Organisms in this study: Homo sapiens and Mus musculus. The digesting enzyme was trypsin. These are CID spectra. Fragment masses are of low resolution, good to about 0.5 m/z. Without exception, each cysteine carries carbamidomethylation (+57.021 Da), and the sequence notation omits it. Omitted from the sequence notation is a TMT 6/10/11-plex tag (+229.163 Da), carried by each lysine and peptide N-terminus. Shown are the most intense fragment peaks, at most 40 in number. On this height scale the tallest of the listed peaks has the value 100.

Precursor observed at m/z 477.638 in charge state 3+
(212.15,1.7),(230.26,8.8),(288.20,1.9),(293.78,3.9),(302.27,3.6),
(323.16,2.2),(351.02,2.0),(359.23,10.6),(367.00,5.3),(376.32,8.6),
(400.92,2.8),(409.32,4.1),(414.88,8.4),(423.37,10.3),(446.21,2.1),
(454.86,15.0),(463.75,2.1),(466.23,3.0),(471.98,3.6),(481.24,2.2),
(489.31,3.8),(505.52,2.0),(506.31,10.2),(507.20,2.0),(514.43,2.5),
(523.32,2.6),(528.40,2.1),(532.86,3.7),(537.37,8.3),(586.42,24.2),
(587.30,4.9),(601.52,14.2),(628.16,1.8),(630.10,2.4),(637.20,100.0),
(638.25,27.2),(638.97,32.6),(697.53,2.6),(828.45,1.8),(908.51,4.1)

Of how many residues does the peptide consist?
Peptide length = 8 residues.

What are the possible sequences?
HRPPQPLK
Confidence: confident
Lower-ranked matches: none

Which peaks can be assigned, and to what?
376.32 -> y1 +K, 489.31 -> y2 +L, 586.42 -> y3 +P, 293.78 -> y3^2+, 908.51 -> y6 +PPQ, 454.86 -> y6^2+, 532.86 -> y7^2+ +R, 523.32 -> b2 +HR, 423.37 -> b5^2+ +PPQ, 528.40 -> b7^2+ +PL, 506.31 -> b2-NH3, 359.23 -> b4^2+ or y1-NH3, 507.20 -> b2-NH3 M+1, 587.30 -> y3 M+1

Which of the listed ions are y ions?
y1, y2, y3, y6 and y7.